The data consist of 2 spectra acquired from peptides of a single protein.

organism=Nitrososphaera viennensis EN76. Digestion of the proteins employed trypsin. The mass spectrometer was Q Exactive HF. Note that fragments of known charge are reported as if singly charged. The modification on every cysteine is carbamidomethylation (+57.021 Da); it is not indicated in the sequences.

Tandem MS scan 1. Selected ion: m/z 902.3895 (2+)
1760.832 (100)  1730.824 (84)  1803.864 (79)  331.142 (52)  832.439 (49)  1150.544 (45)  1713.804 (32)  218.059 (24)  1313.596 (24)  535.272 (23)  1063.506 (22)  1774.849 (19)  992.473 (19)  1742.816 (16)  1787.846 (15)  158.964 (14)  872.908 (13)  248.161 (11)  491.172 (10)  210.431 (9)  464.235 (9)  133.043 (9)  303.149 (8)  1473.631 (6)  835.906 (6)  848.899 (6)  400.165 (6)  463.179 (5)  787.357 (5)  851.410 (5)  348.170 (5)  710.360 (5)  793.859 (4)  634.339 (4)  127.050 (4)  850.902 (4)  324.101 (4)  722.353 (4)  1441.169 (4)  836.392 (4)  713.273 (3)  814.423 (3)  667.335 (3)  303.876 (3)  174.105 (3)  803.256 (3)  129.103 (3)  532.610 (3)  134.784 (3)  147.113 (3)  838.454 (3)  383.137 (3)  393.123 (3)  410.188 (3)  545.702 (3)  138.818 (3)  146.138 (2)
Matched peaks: y1 +K = 147.113; y2 +T = 248.161; y4 +TD = 464.235; y5 +A = 535.272; y6 +V = 634.339; y8 +PT = 832.439; y9 +C = 992.473; y10 +A = 1063.506; y11 +S = 1150.544; y12 +Y = 1313.596; y13 +C = 1473.631; y14++ +L = 793.859; b2 +CG = 218.059; b3 +L = 331.142; b4 +C = 491.172; y1-H2O = 129.103; y8-H2O = 814.423; a1 = 133.043; a3 = 303.149; a4 = 463.179
Interpretation: CGLCYSACPTVATDTK, firm, 99%

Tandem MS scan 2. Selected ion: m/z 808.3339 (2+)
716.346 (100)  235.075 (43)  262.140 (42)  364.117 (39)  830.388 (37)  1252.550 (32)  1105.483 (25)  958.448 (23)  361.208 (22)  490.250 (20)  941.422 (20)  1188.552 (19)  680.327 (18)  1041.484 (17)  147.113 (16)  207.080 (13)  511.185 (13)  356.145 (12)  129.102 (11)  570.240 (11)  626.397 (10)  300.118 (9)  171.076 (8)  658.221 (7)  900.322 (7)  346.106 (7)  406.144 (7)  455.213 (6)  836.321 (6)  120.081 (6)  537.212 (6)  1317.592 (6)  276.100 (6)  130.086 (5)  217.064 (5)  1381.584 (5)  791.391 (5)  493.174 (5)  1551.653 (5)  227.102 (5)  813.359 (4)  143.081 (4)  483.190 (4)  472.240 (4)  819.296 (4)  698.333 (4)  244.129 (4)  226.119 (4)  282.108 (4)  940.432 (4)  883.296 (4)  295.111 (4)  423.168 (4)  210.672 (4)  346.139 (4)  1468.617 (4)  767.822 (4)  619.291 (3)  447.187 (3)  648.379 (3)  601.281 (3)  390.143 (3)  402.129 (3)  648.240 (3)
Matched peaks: y1 +K = 147.113; y2 +D = 262.140; y3 +V = 361.208; y4 +E = 490.250; y5 +E = 619.291; y6 +P = 716.346; y7 +N = 830.388; y8 +Q = 958.448; y9 +M(ox) = 1105.483; y10 +F = 1252.550; y11 +E = 1381.584; y12 +S = 1468.617; b2 +M(ox)S = 235.075; b3 +E = 364.117; b4 +F = 511.185; b5 +M(ox) = 658.221; b7 +QN = 900.322; y1-H2O = 129.102; y1-NH3 = 130.086; y2-H2O = 244.129; y4-H2O = 472.240; y5-H2O = 601.281; y6-H2O = 698.333; y7-NH3 = 813.359; y8-H2O = 940.432; y8-NH3 = 941.422; y9-CH4SO = 1041.484; y10-CH4SO = 1188.552; y11-CH4SO = 1317.592; b2-CH4SO = 171.076; b2-H2O = 217.064; b3-CH4SO = 300.118; b3-H2O = 346.106; b4-CH4SO = 447.187; b4-H2O = 493.174; b7-CH4SO = 836.321; b7-NH3 = 883.296; a2 = 207.080; a4 = 483.190; PE internal = 227.102; M(ox)Q internal = 276.100; FM(ox) internal = 295.111; PEE internal = 356.145; M(ox)QN internal = 390.143; FM(ox)Q internal = 423.168; PEEV internal = 455.213; FM(ox)QN internal = 537.212; PEEVD internal = 570.240; F immonium = 120.081
Interpretation: M(ox)SEFM(ox)QNPEEVDK, firm, 99%

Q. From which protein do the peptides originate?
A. succinate dehydrogenase (sdhB, A0A060HCL0).

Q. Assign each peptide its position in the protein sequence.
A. MSEFMQNPEEVDK (159-171), CGLCYSACPTVATDTK (181-196).

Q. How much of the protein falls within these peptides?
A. They cover 10% of the protein, 29 of its 280 residues.